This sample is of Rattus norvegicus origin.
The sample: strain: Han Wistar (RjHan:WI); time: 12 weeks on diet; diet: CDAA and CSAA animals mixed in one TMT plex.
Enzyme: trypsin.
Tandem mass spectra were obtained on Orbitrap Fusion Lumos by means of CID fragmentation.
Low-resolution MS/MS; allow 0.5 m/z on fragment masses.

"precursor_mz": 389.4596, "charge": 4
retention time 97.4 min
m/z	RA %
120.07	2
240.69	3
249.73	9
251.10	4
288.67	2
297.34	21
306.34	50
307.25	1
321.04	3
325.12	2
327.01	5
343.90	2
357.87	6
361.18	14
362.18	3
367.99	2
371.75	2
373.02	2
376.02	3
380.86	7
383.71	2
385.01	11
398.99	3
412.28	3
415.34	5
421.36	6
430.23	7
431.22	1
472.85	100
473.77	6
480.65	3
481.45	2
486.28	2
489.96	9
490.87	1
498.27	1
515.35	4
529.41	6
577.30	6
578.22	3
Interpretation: (+229.16)-SLFHDDIHSVR - near certain
Chemical formula: C66[13C]4H108N19[15N]O20
Error: -3.9 ppm
Explained intensity: 79%
Measured neutral mass: 1553.809 Da
Peak labels:
120.07  immonium F
249.73  y4++
297.34  y5-H2O++
306.34  y5++
361.18  y3
362.18  y3 isotope
385.01  p-H2O++++
415.34  b5++
421.36  y7++
430.23  b2
431.22  b2 isotope
472.85  b6++
489.96  y8++
529.41  b7++
577.30  b3
578.22  b3 isotope